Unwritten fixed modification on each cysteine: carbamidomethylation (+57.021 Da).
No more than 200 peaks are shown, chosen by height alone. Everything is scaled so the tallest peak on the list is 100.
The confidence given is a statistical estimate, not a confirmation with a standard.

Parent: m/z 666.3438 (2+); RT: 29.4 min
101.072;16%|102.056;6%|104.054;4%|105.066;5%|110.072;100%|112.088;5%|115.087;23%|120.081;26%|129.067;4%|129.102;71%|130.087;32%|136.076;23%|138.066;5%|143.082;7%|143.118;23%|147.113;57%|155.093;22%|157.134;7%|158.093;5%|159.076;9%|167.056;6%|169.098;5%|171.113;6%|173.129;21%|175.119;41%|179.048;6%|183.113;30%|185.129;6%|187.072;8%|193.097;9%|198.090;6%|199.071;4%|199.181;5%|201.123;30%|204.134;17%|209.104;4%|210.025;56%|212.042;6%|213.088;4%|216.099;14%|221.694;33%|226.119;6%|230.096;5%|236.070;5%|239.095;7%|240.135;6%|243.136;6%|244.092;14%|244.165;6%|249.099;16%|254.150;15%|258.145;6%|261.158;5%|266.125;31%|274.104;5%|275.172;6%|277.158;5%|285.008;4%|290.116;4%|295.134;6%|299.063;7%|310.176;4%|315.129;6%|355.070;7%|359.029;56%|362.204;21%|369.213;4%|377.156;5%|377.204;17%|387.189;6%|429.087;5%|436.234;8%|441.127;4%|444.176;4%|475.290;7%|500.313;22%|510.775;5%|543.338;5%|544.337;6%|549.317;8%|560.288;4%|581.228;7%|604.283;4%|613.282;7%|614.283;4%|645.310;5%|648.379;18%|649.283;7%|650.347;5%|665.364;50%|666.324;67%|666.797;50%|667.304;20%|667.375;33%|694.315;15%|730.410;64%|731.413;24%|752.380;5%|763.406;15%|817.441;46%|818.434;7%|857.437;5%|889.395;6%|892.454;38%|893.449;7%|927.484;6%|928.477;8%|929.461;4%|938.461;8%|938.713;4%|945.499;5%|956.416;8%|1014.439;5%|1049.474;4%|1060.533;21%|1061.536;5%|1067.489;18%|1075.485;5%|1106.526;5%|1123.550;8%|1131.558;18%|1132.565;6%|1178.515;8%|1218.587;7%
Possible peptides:
1) LSADQSPSALSAGK (very high)
Mods: none
Organism: Homo sapiens
Observed mass: 1330.673 Da
Labelled peaks: {"129.102": "y1-H2O", "730.410": "y8", "147.113": "y1", "817.441": "y9", "130.087": "y1-NH3", "183.113": "b2-H2O", "201.123": "b2", "731.413": "y8 M+1", "1060.533": "y11", "173.129": "a2", "362.204": "y4", "1131.558": "y12", "204.134": "y2", "101.072": "immonium Q", "254.150": "b3-H2O", "216.099": "int(SAG)", "928.477": "y10-NH3", "475.290": "y5", "1218.587": "y13", "387.189": "b4", "244.165": "a3", "258.145": "y3-NH3", "927.484": "y10-H2O", "315.129": "int(ADQ)", "198.090": "int(SAG-H2O)", "275.172": "y3", "1132.565": "y12 M+1", "274.104": "int(SAD)", "1061.536": "y11 M+1", "945.499": "y10", "369.213": "int(PSAL)"}

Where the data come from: The sample was sourced from Homo sapiens. Recorded for this sample: material: liver tissue; method: LC-MS/MS, Q Exactive HF. The fragmentation method was HCD.